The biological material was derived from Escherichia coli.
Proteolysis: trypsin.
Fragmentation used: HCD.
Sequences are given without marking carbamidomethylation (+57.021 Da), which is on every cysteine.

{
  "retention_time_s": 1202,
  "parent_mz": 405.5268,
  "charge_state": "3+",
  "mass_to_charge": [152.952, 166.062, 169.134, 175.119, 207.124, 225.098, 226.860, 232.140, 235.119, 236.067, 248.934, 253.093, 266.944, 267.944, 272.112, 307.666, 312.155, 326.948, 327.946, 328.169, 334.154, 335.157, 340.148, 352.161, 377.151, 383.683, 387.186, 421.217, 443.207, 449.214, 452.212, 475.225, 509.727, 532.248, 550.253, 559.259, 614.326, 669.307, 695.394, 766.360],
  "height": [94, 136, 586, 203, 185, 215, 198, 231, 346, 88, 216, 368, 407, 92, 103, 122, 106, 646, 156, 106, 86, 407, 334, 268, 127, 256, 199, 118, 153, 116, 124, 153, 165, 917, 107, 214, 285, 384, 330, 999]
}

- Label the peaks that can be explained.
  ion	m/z
y1	175.119
y2	232.140
y5	475.225
y6	532.248
y7	669.307
y7^2+	335.157
y8	766.360
y8^2+	383.683
y9^2+	452.212
y10^2+	509.727
y11^2+	559.259
b3	312.155
b4	449.214
y9-H2O^2+	443.207
y11-H2O^2+	550.253
a2	169.134
a4	421.217
int. HP-CO	207.124
int. DH-CO	225.098
int. HP	235.119
int. DH	253.093
int. VDH	352.161

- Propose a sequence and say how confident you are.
  1. PVDHPHGGGEGR | very high, 99%